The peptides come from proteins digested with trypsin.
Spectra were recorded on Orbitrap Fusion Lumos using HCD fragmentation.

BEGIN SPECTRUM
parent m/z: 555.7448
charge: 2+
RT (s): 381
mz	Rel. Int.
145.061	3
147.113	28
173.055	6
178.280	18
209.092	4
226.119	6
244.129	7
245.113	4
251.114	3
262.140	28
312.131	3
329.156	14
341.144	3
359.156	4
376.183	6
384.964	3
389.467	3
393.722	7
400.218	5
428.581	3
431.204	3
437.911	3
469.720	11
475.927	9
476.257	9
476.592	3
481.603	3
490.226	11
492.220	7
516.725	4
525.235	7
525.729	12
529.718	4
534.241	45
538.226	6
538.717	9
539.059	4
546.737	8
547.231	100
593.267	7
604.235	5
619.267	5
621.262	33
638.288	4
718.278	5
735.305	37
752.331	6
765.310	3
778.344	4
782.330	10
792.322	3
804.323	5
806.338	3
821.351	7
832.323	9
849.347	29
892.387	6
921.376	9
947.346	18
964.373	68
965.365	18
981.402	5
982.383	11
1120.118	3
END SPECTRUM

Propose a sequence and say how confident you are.
[+43.0058]-ERYENNDK
Match confidence: probable

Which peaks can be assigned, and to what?
145.061 (a(1)), 147.113 (y(1)), 173.055 (b(1)), 244.129 (y(2)-H2O), 245.113 (y(2)-NH3), 262.140 (y(2)), 312.131 (b(2)-NH3), 329.156 (b(2)), 359.156 (y(3)-NH3), 376.183 (y(3)), 469.720 (y(7)^2), 490.226 (y(4)), 492.220 (b(3)), 546.737 (precursor-H2O^2), 547.231 (precursor-NH3^2), 593.267 (a(4)), 604.235 (b(4)-NH3), 619.267 (y(5)), 621.262 (b(4)), 718.278 (b(5)-NH3), 735.305 (b(5)), 765.310 (y(6)-NH3), 782.330 (y(6)), 821.351 (a(6)), 832.323 (b(6)-NH3), 849.347 (b(6)), 947.346 (b(7)-NH3), 964.373 (b(7))

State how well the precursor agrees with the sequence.
By calculation the m/z is 555.7442, which means an error of +1.2 ppm.

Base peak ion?
m/z 547.231 = precursor-NH3^2; the whole peptide after loss of ammonia.

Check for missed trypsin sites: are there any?
The number of missed sites is 1: after R2.

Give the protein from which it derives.
Nuclear speckle splicing regulatory protein 1 (NSRP1, Q9H0G5, Homo sapiens), residues 426 to 433.